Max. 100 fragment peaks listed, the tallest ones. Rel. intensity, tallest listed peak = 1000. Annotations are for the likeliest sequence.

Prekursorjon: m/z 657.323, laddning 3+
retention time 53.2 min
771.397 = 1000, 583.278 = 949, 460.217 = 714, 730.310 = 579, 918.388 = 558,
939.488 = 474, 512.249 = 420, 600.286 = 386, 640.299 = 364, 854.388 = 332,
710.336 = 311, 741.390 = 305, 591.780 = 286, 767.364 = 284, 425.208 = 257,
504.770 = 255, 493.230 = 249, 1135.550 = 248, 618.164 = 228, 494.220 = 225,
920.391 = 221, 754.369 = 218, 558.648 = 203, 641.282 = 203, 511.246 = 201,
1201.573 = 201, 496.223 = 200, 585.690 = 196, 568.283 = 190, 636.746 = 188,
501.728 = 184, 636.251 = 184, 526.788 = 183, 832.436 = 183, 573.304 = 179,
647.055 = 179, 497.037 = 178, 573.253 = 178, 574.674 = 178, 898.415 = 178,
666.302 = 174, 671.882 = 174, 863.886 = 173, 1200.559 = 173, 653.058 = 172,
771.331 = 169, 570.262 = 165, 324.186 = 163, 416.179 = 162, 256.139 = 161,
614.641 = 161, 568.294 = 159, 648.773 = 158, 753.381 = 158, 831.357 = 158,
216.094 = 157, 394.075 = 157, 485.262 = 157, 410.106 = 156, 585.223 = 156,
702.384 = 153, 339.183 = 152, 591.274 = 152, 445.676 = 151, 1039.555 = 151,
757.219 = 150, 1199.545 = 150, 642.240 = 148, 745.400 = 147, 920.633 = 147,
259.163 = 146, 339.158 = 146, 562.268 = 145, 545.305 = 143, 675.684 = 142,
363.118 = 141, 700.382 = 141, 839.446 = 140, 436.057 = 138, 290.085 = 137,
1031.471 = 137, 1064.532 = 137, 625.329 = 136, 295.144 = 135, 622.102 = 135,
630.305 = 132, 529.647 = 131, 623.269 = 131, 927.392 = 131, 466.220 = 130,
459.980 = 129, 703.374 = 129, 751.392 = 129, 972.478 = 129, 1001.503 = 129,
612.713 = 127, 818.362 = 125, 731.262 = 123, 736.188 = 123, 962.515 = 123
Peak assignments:
  425.208 y3
  583.278 y5
  730.310 y6
  831.357 y7
  416.179 y7 2+
  918.388 y8
  1031.471 y9
  600.286 y11 2+
  511.246 b5
  771.397 b7
  939.488 b9
  767.364 y7-CH4SO
  854.388 y8-CH4SO
  568.283 y11-CH4SO 2+
  591.274 y11-H2O 2+
  493.230 b5-H2O
  494.220 b5-NH3
  640.299 b6-H2O
  641.282 b6-NH3
  753.381 b7-H2O
  754.369 b7-NH3
  460.217 internal PTNF
Call: PTPTNFLPAISTM[+15.9949]ASSYR
Certainty: 99%
Other candidates: none close
Molecular formula: C87H136N22O28S | Monoisotopic mass: 1968.9615 Da | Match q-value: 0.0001

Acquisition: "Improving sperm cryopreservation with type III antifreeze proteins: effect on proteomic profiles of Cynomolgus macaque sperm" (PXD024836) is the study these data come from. The proteins had been digested by trypsin. What were the spectra measured on? timsTOF Pro.